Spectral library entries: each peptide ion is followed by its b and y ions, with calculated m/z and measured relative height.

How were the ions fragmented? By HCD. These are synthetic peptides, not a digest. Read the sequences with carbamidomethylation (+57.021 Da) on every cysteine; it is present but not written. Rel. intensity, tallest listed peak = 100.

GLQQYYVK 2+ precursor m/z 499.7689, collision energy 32
mz: 147.113, int: 65.0 <y1>
mz: 171.113, int: 44.0 <b2>
mz: 246.181, int: 54.0 <y2>
mz: 299.171, int: 11.0 <b3>
mz: 409.245, int: 57.0 <y3>
mz: 414.716, int: 6.0 <y6 2+>
mz: 427.230, int: 3.0 <b4>
mz: 572.308, int: 65.0 <y4>
mz: 700.366, int: 61.0 <y5>
mz: 828.425, int: 100.0 <y6>

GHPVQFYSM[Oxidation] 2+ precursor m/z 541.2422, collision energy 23
mz: 166.053, int: 54.0 <y1>
mz: 195.088, int: 19.0 <b2>
mz: 253.085, int: 100.0 <y2>
mz: 333.672, int: 1.0 <b6 2+>
mz: 391.209, int: 7.0 <b4>
mz: 415.203, int: 3.0 <b7 2+>
mz: 416.149, int: 20.0 <y3>
mz: 458.719, int: 5.0 <b8 2+>
mz: 519.267, int: 25.0 <b5>
mz: 563.217, int: 17.0 <y4>
mz: 666.336, int: 32.0 <b6>
mz: 829.399, int: 88.0 <b7>
mz: 887.397, int: 12.0 <y7>
mz: 916.431, int: 40.0 <b8>

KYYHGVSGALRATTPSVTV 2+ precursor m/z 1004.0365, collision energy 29
mz: 110.071, int: 6.0 <immonium H>
mz: 219.134, int: 7.0 <y2>
mz: 292.166, int: 5.0 <b2>
mz: 455.229, int: 18.0 <b3>
mz: 502.287, int: 49.0 <y5>
mz: 592.288, int: 62.0 <b4>
mz: 603.335, int: 11.0 <y6>
mz: 649.309, int: 11.0 <b5>
mz: 748.378, int: 34.0 <b6>
mz: 753.397, int: 24.0 <b14 2+>
mz: 776.926, int: 37.0 <y16 2+>
mz: 835.410, int: 10.0 <b7>
mz: 845.439, int: 30.0 <b16 2+>
mz: 858.457, int: 40.0 <y17 2+>
mz: 894.973, int: 100.0 <b17 2+>
mz: 931.521, int: 22.0 <y9>
mz: 939.989, int: 20.0 <y18 2+>
mz: 945.497, int: 57.0 <b18 2+>
mz: 1044.605, int: 7.0 <y10>
mz: 1115.642, int: 9.0 <y11>
mz: 1172.663, int: 13.0 <y12>
mz: 1259.695, int: 42.0 <y13>
mz: 1358.764, int: 12.0 <y14>
mz: 1404.738, int: 6.0 <b13>
mz: 1415.785, int: 44.0 <y15>
mz: 1505.786, int: 9.0 <b14>
mz: 1552.844, int: 9.0 <y16>

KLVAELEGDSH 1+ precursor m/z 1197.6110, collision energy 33
mz: 156.077, int: 73.0 <y1>
mz: 242.186, int: 13.0 <b2>
mz: 243.109, int: 79.0 <y2>
mz: 341.255, int: 41.0 <b3>
mz: 358.136, int: 19.0 <y3>
mz: 412.292, int: 36.0 <b4>
mz: 415.157, int: 82.0 <y4>
mz: 541.334, int: 82.0 <b5>
mz: 544.200, int: 72.0 <y5>
mz: 654.419, int: 92.0 <b6>
mz: 657.284, int: 100.0 <y6>
mz: 783.461, int: 91.0 <b7>
mz: 786.326, int: 47.0 <y7>
mz: 840.483, int: 25.0 <b8>
mz: 857.364, int: 76.0 <y8>
mz: 955.509, int: 100.0 <b9>
mz: 956.432, int: 36.0 <y9>
mz: 1042.542, int: 49.0 <b10>
mz: 1069.516, int: 18.0 <y10>